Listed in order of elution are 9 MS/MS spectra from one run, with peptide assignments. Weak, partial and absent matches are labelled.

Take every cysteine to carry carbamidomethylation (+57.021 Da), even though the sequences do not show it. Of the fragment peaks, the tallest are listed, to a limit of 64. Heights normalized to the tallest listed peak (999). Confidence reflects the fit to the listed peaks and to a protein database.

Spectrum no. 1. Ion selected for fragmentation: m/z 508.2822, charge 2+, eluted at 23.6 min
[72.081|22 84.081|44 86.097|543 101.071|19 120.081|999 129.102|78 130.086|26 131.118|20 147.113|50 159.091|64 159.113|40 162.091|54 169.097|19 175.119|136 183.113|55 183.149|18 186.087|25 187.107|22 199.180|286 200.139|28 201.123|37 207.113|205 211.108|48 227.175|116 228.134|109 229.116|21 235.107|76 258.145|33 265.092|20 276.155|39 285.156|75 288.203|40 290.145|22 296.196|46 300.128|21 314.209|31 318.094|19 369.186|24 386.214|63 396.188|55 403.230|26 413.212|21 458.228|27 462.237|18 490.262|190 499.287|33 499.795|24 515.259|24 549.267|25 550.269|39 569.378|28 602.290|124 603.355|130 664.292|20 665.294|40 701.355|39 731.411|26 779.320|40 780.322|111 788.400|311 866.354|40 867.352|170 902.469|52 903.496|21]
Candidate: LLSVSEPNR isolated at M+1 (almost certain)
Modified residues: none; Protein match: Glucosidase 2 subunit beta (PSYICH_LOCUS3215, A0A9P0G9I6); Residues: 498-506
Assignments:
[72.081|22[V immonium] 84.081|44[?] 86.097|543[L/I immonium] 101.071|19[?] 120.081|999[?] 129.102|78[?] 130.086|26[?] 131.118|20[?] 147.113|50[?] 159.091|64[?] 159.113|40[?] 162.091|54[?] 169.097|19[?] 175.119|136[y1] 183.113|55[?] 183.149|18[?] 186.087|25[?] 187.107|22[?] 199.180|286[a2] 200.139|28[?] 201.123|37[?] 207.113|205[?] 211.108|48[?] 227.175|116[b2] 228.134|109[?] 229.116|21[?] 235.107|76[?] 258.145|33[?] 265.092|20[?] 276.155|39[?] 285.156|75[?] 288.203|40[?] 290.145|22[?] 296.196|46[b3-H2O] 300.128|21[?] 314.209|31[b3] 318.094|19[?] 369.186|24[y3-NH3] 386.214|63[y3] 396.188|55[?] 403.230|26[?] 413.212|21[?] 458.228|27[?] 462.237|18[?] 490.262|190[?] 499.287|33[?] 499.795|24[?] 515.259|24[y4] 549.267|25[?] 550.269|39[?] 569.378|28[?] 602.290|124[y5] 603.355|130[?] 664.292|20[?] 665.294|40[?] 701.355|39[y6] 731.411|26[?] 779.320|40[?] 780.322|111[?] 788.400|311[y7] 866.354|40[?] 867.352|170[?] 902.469|52[?] 903.496|21[?]]

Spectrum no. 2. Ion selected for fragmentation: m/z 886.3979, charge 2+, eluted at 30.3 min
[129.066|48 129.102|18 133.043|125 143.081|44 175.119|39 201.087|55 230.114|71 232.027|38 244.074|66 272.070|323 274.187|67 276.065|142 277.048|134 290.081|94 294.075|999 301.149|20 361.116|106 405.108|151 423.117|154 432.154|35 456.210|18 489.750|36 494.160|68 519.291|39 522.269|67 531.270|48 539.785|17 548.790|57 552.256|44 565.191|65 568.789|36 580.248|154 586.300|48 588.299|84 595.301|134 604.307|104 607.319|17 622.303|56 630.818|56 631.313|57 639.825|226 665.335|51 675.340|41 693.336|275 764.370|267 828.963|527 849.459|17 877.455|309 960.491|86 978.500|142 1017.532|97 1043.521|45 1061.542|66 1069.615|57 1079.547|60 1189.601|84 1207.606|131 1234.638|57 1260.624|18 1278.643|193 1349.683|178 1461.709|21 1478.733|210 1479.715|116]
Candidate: AANDAHIALTTQAAECD (almost certain)
Modified residues: only the fixed ones; Protein match: Farnesoic acid O-methyl transferase domain-containing protein (PSYICH_LOCUS7491, A0A9P0CVC4); Residues: 30-46; Cleavage: one end was not made by the enzyme
Assignments:
[129.066|48[?] 129.102|18[?] 133.043|125[C(cam) immonium] 143.081|44[b2] 175.119|39[?] 201.087|55[internal-AE] 230.114|71[internal-TQ] 232.027|38[?] 244.074|66[?] 272.070|323[internal-EC-H2O] 274.187|67[?] 276.065|142[y2-H2O] 277.048|134[?] 290.081|94[internal-EC] 294.075|999[y2] 301.149|20[internal-TQA] 361.116|106[internal-AEC] 405.108|151[y3-H2O] 423.117|154[y3] 432.154|35[internal-AAEC] 456.210|18[?] 489.750|36[b10++] 494.160|68[y4] 519.291|39[?] 522.269|67[?] 531.270|48[b11-H2O++] 539.785|17[?] 548.790|57[?] 552.256|44[a6] 565.191|65[y5] 568.789|36[?] 580.248|154[b6] 586.300|48[?] 588.299|84[?] 595.301|134[b12-H2O++] 604.307|104[b12++] 607.319|17[?] 622.303|56[?] 630.818|56[b13-H2O++] 631.313|57[b13-NH3++] 639.825|226[b13++] 665.335|51[a7] 675.340|41[b14++] 693.336|275[b7] 764.370|267[b8] 828.963|527[?] 849.459|17[a9] 877.455|309[b9] 960.491|86[b10-H2O] 978.500|142[b10] 1017.532|97[?] 1043.521|45[?] 1061.542|66[b11-H2O] 1069.615|57[?] 1079.547|60[b11] 1189.601|84[b12-H2O] 1207.606|131[b12] 1234.638|57[?] 1260.624|18[b13-H2O] 1278.643|193[b13] 1349.683|178[b14] 1461.709|21[b15-NH3] 1478.733|210[b15] 1479.715|116[?]]

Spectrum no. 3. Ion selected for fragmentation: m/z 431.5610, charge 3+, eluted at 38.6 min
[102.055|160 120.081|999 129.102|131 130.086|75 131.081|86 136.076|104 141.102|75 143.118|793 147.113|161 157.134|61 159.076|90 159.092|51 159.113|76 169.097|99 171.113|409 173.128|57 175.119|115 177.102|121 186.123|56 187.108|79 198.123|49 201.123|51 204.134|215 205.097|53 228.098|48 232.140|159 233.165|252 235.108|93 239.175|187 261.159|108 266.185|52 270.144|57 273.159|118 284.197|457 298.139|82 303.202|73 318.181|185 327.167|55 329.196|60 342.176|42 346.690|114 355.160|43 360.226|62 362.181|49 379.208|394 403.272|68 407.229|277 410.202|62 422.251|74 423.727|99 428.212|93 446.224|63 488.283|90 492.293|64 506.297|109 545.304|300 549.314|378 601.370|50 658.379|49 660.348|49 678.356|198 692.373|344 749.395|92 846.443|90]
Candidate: ASSVTPAEGLFGR isolated at M+1 (almost certain)
Modified residues: none; Protein match: Uncharacterized protein (PSYICH_LOCUS2143, A0A9P0CI49); Residues: 189-201
Assignments:
[102.055|160[E immonium] 120.081|999[F immonium] 129.102|131[?] 130.086|75[?] 131.081|86[a2] 136.076|104[?] 141.102|75[?] 143.118|793[?] 147.113|161[?] 157.134|61[?] 159.076|90[b2] 159.092|51[?] 159.113|76[?] 169.097|99[?] 171.113|409[?] 173.128|57[?] 175.119|115[y1] 177.102|121[?] 186.123|56[?] 187.108|79[?] 198.123|49[?] 201.123|51[?] 204.134|215[?] 205.097|53[?] 228.098|48[b3-H2O] 232.140|159[y2] 233.165|252[?] 235.108|93[?] 239.175|187[?] 261.159|108[?] 266.185|52[?] 270.144|57[internal-TPA] 273.159|118[?] 284.197|457[?] 298.139|82[internal-PAE] 303.202|73[?] 318.181|185[internal-GLF] 327.167|55[b4-H2O] 329.196|60[?] 342.176|42[?] 346.690|114[?] 355.160|43[internal-PAEG] 360.226|62[?] 362.181|49[y3-NH3] 379.208|394[y3] 403.272|68[?] 407.229|277[?] 410.202|62[?] 422.251|74[?] 423.727|99[y8++] 428.212|93[b5-H2O] 446.224|63[b5] 488.283|90[?] 492.293|64[y4] 506.297|109[?] 545.304|300[?] 549.314|378[y5] 601.370|50[?] 658.379|49[?] 660.348|49[y6-H2O] 678.356|198[y6] 692.373|344[?] 749.395|92[y7] 846.443|90[y8]]

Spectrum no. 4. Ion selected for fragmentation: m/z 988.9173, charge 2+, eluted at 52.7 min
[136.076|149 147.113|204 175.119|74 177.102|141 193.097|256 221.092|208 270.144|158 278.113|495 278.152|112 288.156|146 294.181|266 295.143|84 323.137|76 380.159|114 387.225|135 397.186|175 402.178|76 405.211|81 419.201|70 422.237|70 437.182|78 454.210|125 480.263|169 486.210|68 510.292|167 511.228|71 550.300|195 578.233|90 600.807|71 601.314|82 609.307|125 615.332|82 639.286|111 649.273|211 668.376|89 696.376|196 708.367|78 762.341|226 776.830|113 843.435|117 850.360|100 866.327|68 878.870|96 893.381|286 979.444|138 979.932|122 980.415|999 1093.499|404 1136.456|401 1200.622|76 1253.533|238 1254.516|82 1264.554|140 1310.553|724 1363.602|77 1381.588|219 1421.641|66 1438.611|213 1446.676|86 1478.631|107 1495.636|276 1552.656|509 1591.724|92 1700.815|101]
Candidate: GYGFGGGAGCLSMD[-18.0106]DGAQFK (about even); alternatively GYGFGGGAGCLSMDD[-18.0106]GAQFK (about even)
These differ only in where the modification sits.
Protein match: LIM zinc-binding domain-containing protein (PSYICH_LOCUS7590, A0A9P0CQ77); Residues: 71-90
Assignments (top candidate):
[136.076|149[Y immonium] 147.113|204[y1] 175.119|74[?] 177.102|141[?] 193.097|256[a2] 221.092|208[b2] 270.144|158[?] 278.113|495[b3] 278.152|112[?] 288.156|146[?] 294.181|266[y2] 295.143|84[?] 323.137|76[?] 380.159|114[?] 387.225|135[?] 397.186|175[?] 402.178|76[internal-AGCL] 405.211|81[y3-NH3] 419.201|70[?] 422.237|70[y3] 437.182|78[?] 454.210|125[?] 480.263|169[?] 486.210|68[?] 510.292|167[?] 511.228|71[?] 550.300|195[y5] 578.233|90[b7-H2O] 600.807|71[?] 601.314|82[?] 609.307|125[?] 615.332|82[?] 639.286|111[?] 649.273|211[b8-H2O] 668.376|89[?] 696.376|196[?] 708.367|78[?] 762.341|226[y7] 776.830|113[y16++] 843.435|117[?] 850.360|100[y17++] 866.327|68[b10-H2O] 878.870|96[y18++] 893.381|286[y8] 979.444|138[?] 979.932|122[?] 980.415|999[y9] 1093.499|404[y10] 1136.456|401[?] 1200.622|76[?] 1253.533|238[y11] 1254.516|82[?] 1264.554|140[?] 1310.553|724[y12] 1363.602|77[?] 1381.588|219[y13] 1421.641|66[?] 1438.611|213[y14] 1446.676|86[?] 1478.631|107[?] 1495.636|276[y15] 1552.656|509[y16] 1591.724|92[?] 1700.815|101[?]]

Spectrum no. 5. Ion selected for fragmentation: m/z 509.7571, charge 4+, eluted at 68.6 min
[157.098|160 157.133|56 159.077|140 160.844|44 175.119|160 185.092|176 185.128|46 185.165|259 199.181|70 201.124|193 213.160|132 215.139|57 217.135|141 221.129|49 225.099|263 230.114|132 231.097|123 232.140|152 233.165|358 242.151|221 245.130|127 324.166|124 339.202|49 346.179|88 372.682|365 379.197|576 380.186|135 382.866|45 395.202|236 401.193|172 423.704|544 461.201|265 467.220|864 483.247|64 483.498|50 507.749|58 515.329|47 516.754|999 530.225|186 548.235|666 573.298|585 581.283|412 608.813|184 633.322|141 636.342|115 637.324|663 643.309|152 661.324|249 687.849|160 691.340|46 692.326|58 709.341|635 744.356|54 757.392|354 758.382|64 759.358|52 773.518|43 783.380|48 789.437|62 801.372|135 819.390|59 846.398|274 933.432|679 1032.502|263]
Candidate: SPFTDLTGAIVSHQWYGR isolated at M+1 (almost certain)
Modified residues: none; Protein match: NADH dehydrogenase [ubiquinone] iron-sulfur protein 5 (PSYICH_LOCUS10408, A0A9P0D0C8); Residues: 9-26
Assignments:
[157.098|160[a2] 157.133|56[internal-AI-CO] 159.077|140[internal-TG] 160.844|44[?] 175.119|160[y1] 185.092|176[b2] 185.128|46[internal-AI] 185.165|259[internal-IV-CO] 199.181|70[?] 201.124|193[?] 213.160|132[internal-IV] 215.139|57[internal-LT] 217.135|141[internal-PF-CO] 221.129|49[?] 225.099|263[internal-SH] 230.114|132[internal-TGA] 231.097|123[?] 232.140|152[y2] 233.165|358[?] 242.151|221[internal-GAI] 245.130|127[internal-PF] 324.166|124[internal-VSH] 339.202|49[?] 346.179|88[?] 372.682|365[?] 379.197|576[?] 380.186|135[?] 382.866|45[?] 395.202|236[y3] 401.193|172[?] 423.704|544[y6++] 461.201|265[internal-PFTD] 467.220|864[y7++] 483.247|64[?] 483.498|50[?] 507.749|58[y8-H2O++] 515.329|47[?] 516.754|999[y8++] 530.225|186[b5-H2O] 548.235|666[b5] 573.298|585[y9++] 581.283|412[y4] 608.813|184[y10++] 633.322|141[a6] 636.342|115[?] 637.324|663[y11++] 643.309|152[b6-H2O] 661.324|249[b6] 687.849|160[y12++] 691.340|46[?] 692.326|58[?] 709.341|635[y5] 744.356|54[b7-H2O] 757.392|354[?] 758.382|64[?] 759.358|52[?] 773.518|43[?] 783.380|48[?] 789.437|62[?] 801.372|135[b8-H2O] 819.390|59[b8] 846.398|274[y6] 933.432|679[y7] 1032.502|263[y8]]

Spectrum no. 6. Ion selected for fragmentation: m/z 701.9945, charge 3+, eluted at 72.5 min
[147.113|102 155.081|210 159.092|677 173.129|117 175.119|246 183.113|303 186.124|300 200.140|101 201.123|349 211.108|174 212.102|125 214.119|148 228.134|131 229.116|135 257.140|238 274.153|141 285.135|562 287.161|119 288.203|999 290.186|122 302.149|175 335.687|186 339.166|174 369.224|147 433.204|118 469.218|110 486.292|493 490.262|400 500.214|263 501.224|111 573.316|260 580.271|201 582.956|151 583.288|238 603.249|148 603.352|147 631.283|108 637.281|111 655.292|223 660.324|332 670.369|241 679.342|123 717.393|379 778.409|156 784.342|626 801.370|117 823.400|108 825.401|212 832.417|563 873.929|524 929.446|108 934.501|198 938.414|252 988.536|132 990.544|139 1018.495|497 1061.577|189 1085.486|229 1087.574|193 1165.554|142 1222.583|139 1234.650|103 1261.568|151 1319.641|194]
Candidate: HFPSWEPGFWDNLSDIR isolated at M+1 (almost certain)
Modified residues: none; Protein match: Gelsolin-like domain-containing protein (PSYICH_LOCUS4368, A0A9P0G7W8); Residues: 515-531
Assignments:
[147.113|102[?] 155.081|210[internal-PG] 159.092|677[W immonium] 173.129|117[internal-LS-CO] 175.119|246[y1] 183.113|303[internal-LS-H2O] 186.124|300[?] 200.140|101[internal-NL-CO] 201.123|349[internal-LS] 211.108|174[?] 212.102|125[?] 214.119|148[?] 228.134|131[internal-NL] 229.116|135[internal-DI] 257.140|238[a2] 274.153|141[?] 285.135|562[b2] 287.161|119[?] 288.203|999[y2] 290.186|122[?] 302.149|175[internal-PGF] 335.687|186[?] 339.166|174[?] 369.224|147[?] 433.204|118[?] 469.218|110[b4] 486.292|493[?] 490.262|400[y4] 500.214|263[internal-PSWE] 501.224|111[?] 573.316|260[?] 580.271|201[?] 582.956|151[?] 583.288|238[y9++] 603.249|148[?] 603.352|147[y5] 631.283|108[?] 637.281|111[b5-H2O] 655.292|223[b5] 660.324|332[y11++] 670.369|241[?] 679.342|123[?] 717.393|379[y6] 778.409|156[?] 784.342|626[b6] 801.370|117[?] 823.400|108[?] 825.401|212[?] 832.417|563[y7] 873.929|524[?] 929.446|108[?] 934.501|198[?] 938.414|252[b8] 988.536|132[?] 990.544|139[?] 1018.495|497[y8] 1061.577|189[?] 1085.486|229[b9] 1087.574|193[?] 1165.554|142[y9] 1222.583|139[y10] 1234.650|103[?] 1261.568|151[?] 1319.641|194[y11]]

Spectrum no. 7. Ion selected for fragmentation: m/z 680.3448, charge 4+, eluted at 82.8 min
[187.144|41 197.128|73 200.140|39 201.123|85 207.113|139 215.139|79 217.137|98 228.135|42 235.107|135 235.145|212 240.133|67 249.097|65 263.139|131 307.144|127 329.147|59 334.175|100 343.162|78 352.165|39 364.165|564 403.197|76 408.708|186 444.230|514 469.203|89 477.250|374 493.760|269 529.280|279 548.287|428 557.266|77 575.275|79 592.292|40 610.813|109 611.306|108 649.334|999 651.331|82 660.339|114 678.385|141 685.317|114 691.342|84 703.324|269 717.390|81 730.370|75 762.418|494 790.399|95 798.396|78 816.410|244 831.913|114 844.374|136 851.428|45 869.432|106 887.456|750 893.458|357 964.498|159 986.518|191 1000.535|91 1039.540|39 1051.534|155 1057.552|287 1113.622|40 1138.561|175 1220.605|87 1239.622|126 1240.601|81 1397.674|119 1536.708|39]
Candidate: SPTSTTQLAVAYVSATSSAMITALGCK isolated at M+2 (almost certain)
Modified residues: only the fixed ones; Protein match: Sidoreflexin (PSYICH_LOCUS7714, A0A9P0CYQ5); Residues: 136-162
Assignments:
[187.144|41[internal-IT-CO] 197.128|73[internal-IT-H2O] 200.140|39[?] 201.123|85[?] 207.113|139[internal-AY-CO] 215.139|79[internal-IT] 217.137|98[?] 228.135|42[?] 235.107|135[internal-AY] 235.145|212[internal-YV-CO] 240.133|67[?] 249.097|65[?] 263.139|131[internal-YV] 307.144|127[y2] 329.147|59[?] 334.175|100[internal-VAY] 343.162|78[?] 352.165|39[?] 364.165|564[y3] 403.197|76[?] 408.708|186[?] 444.230|514[?] 469.203|89[?] 477.250|374[y4] 493.760|269[?] 529.280|279[?] 548.287|428[y5] 557.266|77[?] 575.275|79[b6] 592.292|40[?] 610.813|109[?] 611.306|108[y12-H2O++] 649.334|999[y6] 651.331|82[?] 660.339|114[?] 678.385|141[?] 685.317|114[b7-H2O] 691.342|84[?] 703.324|269[b7] 717.390|81[?] 730.370|75[?] 762.418|494[y7] 790.399|95[?] 798.396|78[b8-H2O] 816.410|244[b8] 831.913|114[?] 844.374|136[?] 851.428|45[?] 869.432|106[b9-H2O] 887.456|750[b9] 893.458|357[y8] 964.498|159[y9] 986.518|191[b10] 1000.535|91[?] 1039.540|39[b11-H2O] 1051.534|155[y10] 1057.552|287[b11] 1113.622|40[?] 1138.561|175[y11] 1220.605|87[b12] 1239.622|126[y12] 1240.601|81[?] 1397.674|119[y14] 1536.708|39[?]]

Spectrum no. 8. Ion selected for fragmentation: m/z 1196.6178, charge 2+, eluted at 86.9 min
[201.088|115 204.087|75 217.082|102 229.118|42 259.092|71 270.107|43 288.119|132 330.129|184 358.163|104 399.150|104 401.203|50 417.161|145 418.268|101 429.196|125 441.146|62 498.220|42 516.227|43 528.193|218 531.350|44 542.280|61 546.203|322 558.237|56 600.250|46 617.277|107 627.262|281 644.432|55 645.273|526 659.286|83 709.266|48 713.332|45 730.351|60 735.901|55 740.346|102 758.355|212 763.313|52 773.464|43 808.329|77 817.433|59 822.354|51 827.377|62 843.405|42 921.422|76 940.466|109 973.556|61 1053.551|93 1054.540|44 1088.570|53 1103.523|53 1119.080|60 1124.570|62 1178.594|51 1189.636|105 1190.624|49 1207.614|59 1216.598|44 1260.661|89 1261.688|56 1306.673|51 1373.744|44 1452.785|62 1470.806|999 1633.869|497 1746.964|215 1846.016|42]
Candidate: SEAEEVIYPLATDAEELIATVK isolated at M+1 (almost certain)
Modified residues: none; Protein match: Fatty acyl-CoA reductase (PSYICH_LOCUS10074, A0A9P0D4R5); Residues: 166-187
Assignments:
[201.088|115[internal-EA] 204.087|75[?] 217.082|102[b2] 229.118|42[internal-EV] 259.092|71[internal-EE] 270.107|43[b3-H2O] 288.119|132[b3] 330.129|184[internal-EAE] 358.163|104[internal-EEV] 399.150|104[b4-H2O] 401.203|50[internal-LATD] 417.161|145[b4] 418.268|101[y4] 429.196|125[internal-AEEV] 441.146|62[?] 498.220|42[?] 516.227|43[?] 528.193|218[b5-H2O] 531.350|44[y5] 542.280|61[?] 546.203|322[b5] 558.237|56[?] 600.250|46[?] 617.277|107[a6] 627.262|281[b6-H2O] 644.432|55[y6] 645.273|526[b6] 659.286|83[?] 709.266|48[?] 713.332|45[?] 730.351|60[?] 735.901|55[y14++] 740.346|102[b7-H2O] 758.355|212[b7] 763.313|52[?] 773.464|43[y7] 808.329|77[?] 817.433|59[y15++] 822.354|51[?] 827.377|62[?] 843.405|42[?] 921.422|76[b8] 940.466|109[?] 973.556|61[y9] 1053.551|93[?] 1054.540|44[?] 1088.570|53[y10] 1103.523|53[?] 1119.080|60[?] 1124.570|62[?] 1178.594|51[?] 1189.636|105[y11] 1190.624|49[?] 1207.614|59[?] 1216.598|44[?] 1260.661|89[y12] 1261.688|56[?] 1306.673|51[?] 1373.744|44[y13] 1452.785|62[y14-H2O] 1470.806|999[y14] 1633.869|497[y15] 1746.964|215[y16] 1846.016|42[y17]]

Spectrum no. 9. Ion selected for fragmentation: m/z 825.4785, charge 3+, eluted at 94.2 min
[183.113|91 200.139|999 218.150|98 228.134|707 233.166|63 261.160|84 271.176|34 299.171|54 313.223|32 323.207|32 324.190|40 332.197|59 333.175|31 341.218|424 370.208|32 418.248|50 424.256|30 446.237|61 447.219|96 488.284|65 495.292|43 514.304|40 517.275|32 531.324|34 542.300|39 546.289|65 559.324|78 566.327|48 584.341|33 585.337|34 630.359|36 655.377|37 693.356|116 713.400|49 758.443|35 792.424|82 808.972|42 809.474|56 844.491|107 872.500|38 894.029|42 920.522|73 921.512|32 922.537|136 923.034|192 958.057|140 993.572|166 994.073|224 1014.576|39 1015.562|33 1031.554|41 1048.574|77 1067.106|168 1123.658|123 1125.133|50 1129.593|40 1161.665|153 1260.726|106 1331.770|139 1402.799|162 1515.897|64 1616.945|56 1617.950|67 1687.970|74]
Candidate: NILFAAGVATLAAVIQKVFVNDAK isolated at M+1 (almost certain)
Modified residues: none; Protein match: Mitochondrial cytochrome c oxidase subunit VIc/VIIs domain-containing protein (PSYICH_LOCUS12543, A0A9P0D9A0); Residues: 25-48
Assignments:
[183.113|91[?] 200.139|999[a2] 218.150|98[y2] 228.134|707[b2] 233.166|63[internal-LF-CO] 261.160|84[internal-LF] 271.176|34[?] 299.171|54[internal-AAGV] 313.223|32[a3] 323.207|32[b3-H2O] 324.190|40[b3-NH3] 332.197|59[internal-LFA] 333.175|31[y3] 341.218|424[b3] 370.208|32[?] 418.248|50[?] 424.256|30[?] 446.237|61[?] 447.219|96[y4] 488.284|65[b4] 495.292|43[?] 514.304|40[?] 517.275|32[?] 531.324|34[?] 542.300|39[b5-NH3] 546.289|65[y5] 559.324|78[b5] 566.327|48[?] 584.341|33[?] 585.337|34[?] 630.359|36[b6] 655.377|37[?] 693.356|116[y6] 713.400|49[?] 758.443|35[y14++] 792.424|82[y7] 808.972|42[y15++] 809.474|56[y15++ isotope] 844.491|107[y16++] 872.500|38[?] 894.029|42[y17++] 920.522|73[y8] 921.512|32[?] 922.537|136[y18++] 923.034|192[y18++ isotope] 958.057|140[y19++] 993.572|166[y20++] 994.073|224[y20++ isotope] 1014.576|39[?] 1015.562|33[?] 1031.554|41[y9-NH3] 1048.574|77[y9] 1067.106|168[y21++] 1123.658|123[y22++] 1125.133|50[?] 1129.593|40[?] 1161.665|153[y10] 1260.726|106[y11] 1331.770|139[y12] 1402.799|162[y13] 1515.897|64[y14] 1616.945|56[y15] 1617.950|67[y15 isotope] 1687.970|74[y16]]

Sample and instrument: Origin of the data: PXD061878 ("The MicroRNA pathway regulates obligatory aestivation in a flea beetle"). Sampled organism(s): Psylliodes chrysocephalus. The sample: material: whole body, adult females (pool of 4). For digestion, trypsin was used. Acquisition details: instrument Q Exactive, fragmentation HCD.